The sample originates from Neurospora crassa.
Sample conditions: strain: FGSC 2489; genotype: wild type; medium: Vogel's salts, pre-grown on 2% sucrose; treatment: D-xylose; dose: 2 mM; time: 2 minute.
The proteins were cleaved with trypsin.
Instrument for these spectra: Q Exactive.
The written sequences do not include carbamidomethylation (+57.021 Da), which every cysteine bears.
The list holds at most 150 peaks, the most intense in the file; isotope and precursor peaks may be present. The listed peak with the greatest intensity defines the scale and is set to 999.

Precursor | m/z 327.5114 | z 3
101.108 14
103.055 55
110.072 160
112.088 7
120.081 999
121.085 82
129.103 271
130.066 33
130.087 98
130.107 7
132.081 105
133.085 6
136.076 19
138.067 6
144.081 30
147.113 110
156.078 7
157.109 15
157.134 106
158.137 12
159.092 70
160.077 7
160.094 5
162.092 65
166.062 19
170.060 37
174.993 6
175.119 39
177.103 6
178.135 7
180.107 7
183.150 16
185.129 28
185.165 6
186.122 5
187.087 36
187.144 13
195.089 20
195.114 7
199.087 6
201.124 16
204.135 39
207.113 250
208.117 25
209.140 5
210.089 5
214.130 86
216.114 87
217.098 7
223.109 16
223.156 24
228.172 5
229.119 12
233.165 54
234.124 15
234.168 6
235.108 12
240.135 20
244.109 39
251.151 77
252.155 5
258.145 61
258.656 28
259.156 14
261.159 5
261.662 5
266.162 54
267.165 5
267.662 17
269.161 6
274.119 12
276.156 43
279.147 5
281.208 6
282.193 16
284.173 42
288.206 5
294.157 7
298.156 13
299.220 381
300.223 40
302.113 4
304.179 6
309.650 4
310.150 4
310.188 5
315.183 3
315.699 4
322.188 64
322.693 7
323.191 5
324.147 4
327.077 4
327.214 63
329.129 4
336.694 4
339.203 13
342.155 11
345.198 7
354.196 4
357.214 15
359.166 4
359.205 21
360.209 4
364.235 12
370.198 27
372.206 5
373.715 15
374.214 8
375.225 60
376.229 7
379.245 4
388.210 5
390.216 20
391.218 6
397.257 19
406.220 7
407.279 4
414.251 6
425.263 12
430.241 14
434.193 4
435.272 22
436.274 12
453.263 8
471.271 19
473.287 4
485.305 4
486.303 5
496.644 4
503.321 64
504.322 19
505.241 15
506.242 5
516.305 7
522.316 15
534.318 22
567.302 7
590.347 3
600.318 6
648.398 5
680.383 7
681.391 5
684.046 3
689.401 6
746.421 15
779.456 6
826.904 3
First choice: SFGWKVEK
ID confidence: firm, 99%
Modified residues: none | Formula: C47H69N11O12 | Monoisotopic mass: 979.5127 Da | Error: -0.4 ppm | Intensity explained: 51% | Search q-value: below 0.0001 | Protein match: Branched-chain-amino-acid aminotransferase (NCU00792, Q7SFT9) | Position in protein: 272-279 | Organism: Neurospora crassa
Peak identities: 120.081 imm F | 129.103 y1-H2O | 207.113 a2 | 147.113 y1 | 130.087 y1-NH3 | 216.114 internal GW-CO | 121.085 imm F+i | 159.092 imm W | 503.321 y4 | 258.145 y2-H2O | 375.225 y3 | 276.156 y2 | 244.109 internal GW | 130.066 y2-NH3(2+) | 208.117 a2+i | 504.322 y4+i | 471.271 internal GWKV | 201.124 internal VE-CO | 746.421 y6 | 357.214 y3-H2O | 373.715 y6(2+) | 101.108 imm K | 235.108 b2 | 274.119 b3-H2O | 229.119 internal VE | 374.214 y6(2+)+i | 376.229 y3+i | 130.107 y1-H2O+i | 217.098 b2-H2O | 414.251 internal WKV | 689.401 y5 | 160.094 imm W+i | 228.172 internal KV | 372.206 internal GWK | 336.694 y5-NH3(2+) | 485.305 y4-H2O | 315.183 internal WK